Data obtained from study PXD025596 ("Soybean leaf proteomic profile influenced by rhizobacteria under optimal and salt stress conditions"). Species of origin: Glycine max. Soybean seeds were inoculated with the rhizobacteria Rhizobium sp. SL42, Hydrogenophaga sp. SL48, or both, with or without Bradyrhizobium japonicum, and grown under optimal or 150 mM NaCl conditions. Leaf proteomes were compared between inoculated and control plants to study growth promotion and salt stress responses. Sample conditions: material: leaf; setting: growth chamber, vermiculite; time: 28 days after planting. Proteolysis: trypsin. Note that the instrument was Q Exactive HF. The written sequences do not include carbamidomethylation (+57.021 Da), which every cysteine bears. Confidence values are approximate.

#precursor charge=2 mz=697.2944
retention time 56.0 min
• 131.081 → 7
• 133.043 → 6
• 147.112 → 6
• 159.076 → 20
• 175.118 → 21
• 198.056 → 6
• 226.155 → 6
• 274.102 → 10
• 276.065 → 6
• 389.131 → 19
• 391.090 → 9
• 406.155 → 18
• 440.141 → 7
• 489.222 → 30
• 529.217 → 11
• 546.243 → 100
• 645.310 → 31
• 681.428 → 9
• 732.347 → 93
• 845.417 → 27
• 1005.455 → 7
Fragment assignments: y_5 = 546.243 | y_7 = 732.347 | y_6 = 645.310 | y_4 = 489.222 | y_8 = 845.417 | y_1 = 175.118 | b_2 = 159.076 | b_4 = 389.131 | y_5-NH3 = 529.217 | b_3 = 274.102 | DDC internal = 391.090 | y_9 = 1005.455 | a_2 = 131.081 | DC internal = 276.065 | imm. C(cam) = 133.043
Assignment: TGDDCISVGPGCR
How sure: almost certain
Lower-ranked matches: nothing close
Molecular formula: C53H88N18O22S2
Bond coverage: 9 of 12
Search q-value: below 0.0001
Neutral mass: 1392.574 Da